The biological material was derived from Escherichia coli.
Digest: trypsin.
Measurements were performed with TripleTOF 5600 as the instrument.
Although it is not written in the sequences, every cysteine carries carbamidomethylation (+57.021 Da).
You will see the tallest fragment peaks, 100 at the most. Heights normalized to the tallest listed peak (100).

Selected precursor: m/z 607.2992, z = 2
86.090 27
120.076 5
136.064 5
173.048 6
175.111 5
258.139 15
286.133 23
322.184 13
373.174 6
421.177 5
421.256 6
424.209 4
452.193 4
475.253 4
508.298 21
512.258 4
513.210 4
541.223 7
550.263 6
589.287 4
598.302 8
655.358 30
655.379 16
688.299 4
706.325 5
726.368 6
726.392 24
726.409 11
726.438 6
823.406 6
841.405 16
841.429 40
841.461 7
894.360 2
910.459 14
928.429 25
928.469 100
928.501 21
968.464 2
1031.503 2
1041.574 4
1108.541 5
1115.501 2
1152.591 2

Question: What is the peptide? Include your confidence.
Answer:
- DGLSDAFSVFR (confidence 99%)

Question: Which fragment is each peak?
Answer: {"322.184": "y2", "373.174": "b4", "421.256": "y3", "512.258": "y9-H2O^2", "541.223": "b6-H2O", "598.302": "precursor-H2O^2", "655.358": "y5", "688.299": "b7-H2O", "726.392": "y6", "823.406": "y7-H2O", "841.429": "y7", "910.459": "y8-H2O", "928.469": "y8"}

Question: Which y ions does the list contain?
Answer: y2, y3, y5, y6, y7 and y8.

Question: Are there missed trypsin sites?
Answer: No.

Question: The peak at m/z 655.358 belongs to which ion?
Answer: m/z 655.358 represents y5, namely the last 5 residues (FSVFR), charge 1+.

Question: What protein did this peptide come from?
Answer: Succinate dehydrogenase iron-sulfur subunit (sdhB, P07014), residues 195 to 205.